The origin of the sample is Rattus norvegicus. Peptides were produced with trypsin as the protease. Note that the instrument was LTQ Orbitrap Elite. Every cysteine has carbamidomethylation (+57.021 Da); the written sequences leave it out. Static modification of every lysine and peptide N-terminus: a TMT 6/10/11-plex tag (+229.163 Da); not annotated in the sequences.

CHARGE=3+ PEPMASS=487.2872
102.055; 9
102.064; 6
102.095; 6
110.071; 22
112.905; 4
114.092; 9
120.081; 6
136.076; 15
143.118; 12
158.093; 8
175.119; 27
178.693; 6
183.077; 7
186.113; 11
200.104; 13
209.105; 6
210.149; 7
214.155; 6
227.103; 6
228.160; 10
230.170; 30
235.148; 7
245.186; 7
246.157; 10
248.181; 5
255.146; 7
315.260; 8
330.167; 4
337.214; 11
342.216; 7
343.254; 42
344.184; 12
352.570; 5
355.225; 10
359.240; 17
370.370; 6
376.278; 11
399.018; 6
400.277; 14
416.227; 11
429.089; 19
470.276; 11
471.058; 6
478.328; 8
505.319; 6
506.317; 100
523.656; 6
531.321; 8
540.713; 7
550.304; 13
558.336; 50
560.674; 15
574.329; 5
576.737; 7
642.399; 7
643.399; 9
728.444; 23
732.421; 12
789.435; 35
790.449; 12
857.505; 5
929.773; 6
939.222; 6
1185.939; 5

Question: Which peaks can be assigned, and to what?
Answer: 175.119 [y1 +R], 246.157 [y2 +A], 359.240 [y3 +L], 558.336 [y5 +AQ], 728.444 [y7 +GL], 343.254 [b1 +L], 506.317 [b2 +Y], 789.435 [b5 +PEG], 158.093 [y1-17], 342.216 [y3-17], 470.276 [y4-17], 550.304 [y10-18^2+], 315.260 [a1], 478.328 [a2], 200.104 [internal AQ], 227.103 [internal PE], 102.055 [Imm-E], 136.076 [Imm-Y], 230.170 [whole tag]

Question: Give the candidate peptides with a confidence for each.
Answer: LYPEGLAQLAR (0.99)